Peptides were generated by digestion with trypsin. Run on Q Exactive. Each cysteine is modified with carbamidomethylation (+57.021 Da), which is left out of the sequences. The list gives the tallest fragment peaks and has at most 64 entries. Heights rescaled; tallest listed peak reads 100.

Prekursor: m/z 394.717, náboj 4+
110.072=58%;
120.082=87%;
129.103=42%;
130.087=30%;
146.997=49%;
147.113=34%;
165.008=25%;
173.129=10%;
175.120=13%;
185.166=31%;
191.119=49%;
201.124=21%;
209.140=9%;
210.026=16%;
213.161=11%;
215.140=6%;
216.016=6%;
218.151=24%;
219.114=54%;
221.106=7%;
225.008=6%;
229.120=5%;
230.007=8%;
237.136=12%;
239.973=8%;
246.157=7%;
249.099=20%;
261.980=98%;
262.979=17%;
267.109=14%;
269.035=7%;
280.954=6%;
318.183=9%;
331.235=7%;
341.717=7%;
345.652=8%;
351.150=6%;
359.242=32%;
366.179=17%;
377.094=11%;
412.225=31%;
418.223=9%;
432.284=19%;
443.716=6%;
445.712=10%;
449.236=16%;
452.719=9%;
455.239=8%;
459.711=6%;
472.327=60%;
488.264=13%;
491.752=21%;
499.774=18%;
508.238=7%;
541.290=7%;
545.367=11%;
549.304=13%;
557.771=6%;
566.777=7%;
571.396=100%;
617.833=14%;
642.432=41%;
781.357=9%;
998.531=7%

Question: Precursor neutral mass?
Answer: Using (m/z − 1.00728) × 4, the mass is 1574.839 Da.

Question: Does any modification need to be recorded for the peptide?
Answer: None to report.

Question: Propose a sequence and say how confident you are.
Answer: LVEHVSNDHITLAK - 99%

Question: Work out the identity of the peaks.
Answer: imm H = 110.072; y(1)-H2O = 129.103; y(1)-NH3 = 130.087; y(1) = 147.113; a(2) = 185.166; y(2)-NH3 = 201.124; b(2) = 213.161; y(2) = 218.151; y(3) = 331.235; y(6) 2+ = 341.717; int. VEH = 366.179; y(11) 3+ = 412.225; y(4) = 432.284; y(12) 3+ = 455.239; y(13) 3+ = 488.264; y(9) 2+ = 499.774; y(5) = 545.367; y(10) 2+ = 549.304; y(11) 2+ = 617.833; y(9) = 998.531
Apparently also in the isolation window: FAVLLAR, charge 2, m/z 395.25; its peaks: y(1) = 175.120; b(2) = 219.114; y(2) = 246.157; b(3) = 318.183; y(3) = 359.242; y(4) = 472.327; y(5) = 571.396; y(6) = 642.432